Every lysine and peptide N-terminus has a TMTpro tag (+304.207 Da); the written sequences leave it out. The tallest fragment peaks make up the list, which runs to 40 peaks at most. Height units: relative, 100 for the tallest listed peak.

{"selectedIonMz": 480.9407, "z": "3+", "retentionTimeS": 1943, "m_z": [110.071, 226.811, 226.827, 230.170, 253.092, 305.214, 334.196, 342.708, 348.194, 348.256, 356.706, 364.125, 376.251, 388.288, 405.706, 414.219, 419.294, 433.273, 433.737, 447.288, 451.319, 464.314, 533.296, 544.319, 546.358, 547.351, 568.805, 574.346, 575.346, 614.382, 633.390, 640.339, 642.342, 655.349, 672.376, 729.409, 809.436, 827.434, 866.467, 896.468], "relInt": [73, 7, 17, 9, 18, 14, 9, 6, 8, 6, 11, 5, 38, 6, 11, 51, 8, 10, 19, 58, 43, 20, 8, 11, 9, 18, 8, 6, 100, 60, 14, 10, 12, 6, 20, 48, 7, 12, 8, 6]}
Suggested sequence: AAQHDYK
Chance of being right: 0.99
Runners-up: none
Modified residues: only the fixed ones
Calculated monoisotopic mass: 1439.8018 Da
Explained intensity: 75%
Backbone bonds with an ion: 6 of 6
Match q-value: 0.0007
Residues the ladder does not order: none
Peak identities: Imm-H (110.071), int(HD) (253.092), tag ion (305.214), b4-17^2+ (348.194), a1 (348.256), b4^2+ (356.706), b1 (376.251), b5-17^2+ (405.706), b5^2+ (414.219), a2 (419.294), y4^2+ (433.737), b2 (447.288), y1 (451.319), a3 (547.351), b3 (575.346), y2 (614.382), y3 (729.409), b5 (827.434), y4 (866.467)

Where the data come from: The origin of the sample is Bdellovibrio bacteriovorus HD100. Sample details: strain: HD100 and K-12 MG1655; material: cell pellet; genotype: wild type; medium: Ca/HEPES buffer. Digestion enzyme: trypsin. What were the spectra measured on? Orbitrap Fusion Lumos.